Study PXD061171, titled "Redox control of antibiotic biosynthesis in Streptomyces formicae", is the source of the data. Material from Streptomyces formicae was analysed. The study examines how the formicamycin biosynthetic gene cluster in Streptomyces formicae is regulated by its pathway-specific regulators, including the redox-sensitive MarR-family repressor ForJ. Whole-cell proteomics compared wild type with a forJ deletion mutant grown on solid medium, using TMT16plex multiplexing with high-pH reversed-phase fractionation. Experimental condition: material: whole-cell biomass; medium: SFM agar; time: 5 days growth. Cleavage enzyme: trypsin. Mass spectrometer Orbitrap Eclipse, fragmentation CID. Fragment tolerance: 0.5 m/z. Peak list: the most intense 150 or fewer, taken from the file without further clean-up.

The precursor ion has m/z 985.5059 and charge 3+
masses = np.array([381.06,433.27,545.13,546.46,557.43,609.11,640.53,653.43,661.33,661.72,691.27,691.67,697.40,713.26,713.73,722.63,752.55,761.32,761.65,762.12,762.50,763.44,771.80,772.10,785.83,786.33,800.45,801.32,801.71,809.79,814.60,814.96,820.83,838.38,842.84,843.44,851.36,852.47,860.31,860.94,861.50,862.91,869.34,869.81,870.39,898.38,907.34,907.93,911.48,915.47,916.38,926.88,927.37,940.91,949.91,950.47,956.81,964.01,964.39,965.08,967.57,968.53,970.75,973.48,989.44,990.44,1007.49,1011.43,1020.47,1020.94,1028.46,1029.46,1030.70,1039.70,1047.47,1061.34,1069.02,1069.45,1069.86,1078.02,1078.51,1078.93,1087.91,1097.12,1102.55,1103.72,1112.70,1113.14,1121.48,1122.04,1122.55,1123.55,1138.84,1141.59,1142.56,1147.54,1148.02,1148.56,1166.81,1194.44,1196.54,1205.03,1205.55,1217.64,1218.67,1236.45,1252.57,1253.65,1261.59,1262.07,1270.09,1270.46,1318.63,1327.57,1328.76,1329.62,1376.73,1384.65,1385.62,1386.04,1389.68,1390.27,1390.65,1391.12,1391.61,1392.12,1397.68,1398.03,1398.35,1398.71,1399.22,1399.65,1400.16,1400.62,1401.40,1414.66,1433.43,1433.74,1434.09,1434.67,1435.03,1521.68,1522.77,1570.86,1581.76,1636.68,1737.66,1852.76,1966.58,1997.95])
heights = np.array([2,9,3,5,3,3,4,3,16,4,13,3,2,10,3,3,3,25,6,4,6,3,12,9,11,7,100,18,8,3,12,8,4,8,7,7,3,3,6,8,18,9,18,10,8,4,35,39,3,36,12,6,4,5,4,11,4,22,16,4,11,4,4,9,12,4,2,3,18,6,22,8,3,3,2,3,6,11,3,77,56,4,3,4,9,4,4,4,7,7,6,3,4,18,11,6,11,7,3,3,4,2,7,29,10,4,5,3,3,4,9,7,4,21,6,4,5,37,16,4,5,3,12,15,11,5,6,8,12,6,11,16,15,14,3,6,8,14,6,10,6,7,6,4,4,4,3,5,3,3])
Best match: (tmtpro)-QLDTVQIDTDHGGELIDSPAQLER
Estimated probability: 99%
PTMs: a TMTpro tag on the N-terminus
Chemical formula: C119[13C]7H205N33[15N]2O46
Precursor error: +0.2 ppm
Explained intensity: 52%
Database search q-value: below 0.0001
Taxon: Streptomyces formicae
Neutral mass: 2953.496 Da
Order taken from the database: G13-E14, P19-Q21, L22-E23
Peaks accounted for: y6 (713.26), y7 (800.45), y8 (915.47), y9 (1028.46), y10 (1141.59), y12 (1327.57), y13 (1384.65), y14 (1521.68), y14(2+) (761.32), y15 (1636.68), y16(2+) (869.34), y17 (1852.76), y17(2+) (926.88), y19(2+) (1047.47), y20(2+) (1097.12), y21(2+) (1148.02), y22(2+) (1205.03), y23(2+) (1261.59), b1 (433.27), b3 (661.33), b5 (861.50), b6 (989.44), b7 (1102.55), b8 (1217.64), b9 (1318.63), b10 (1433.74), b11 (1570.86), b11(2+) (785.83), b12(2+) (814.60), b14(2+) (907.93), b15(2+) (964.01), b16(2+) (1020.47), b17(2+) (1078.02), b21(2+) (1270.09), b23(2+) (1391.12), y7+i (801.32), y8+i (916.38), b6+i (990.44), y9+i (1029.46), b7+i (1103.72), y10+i (1142.56), b8+i (1218.67), y12+i (1328.76), y13+i (1385.62), y14+i (1522.77)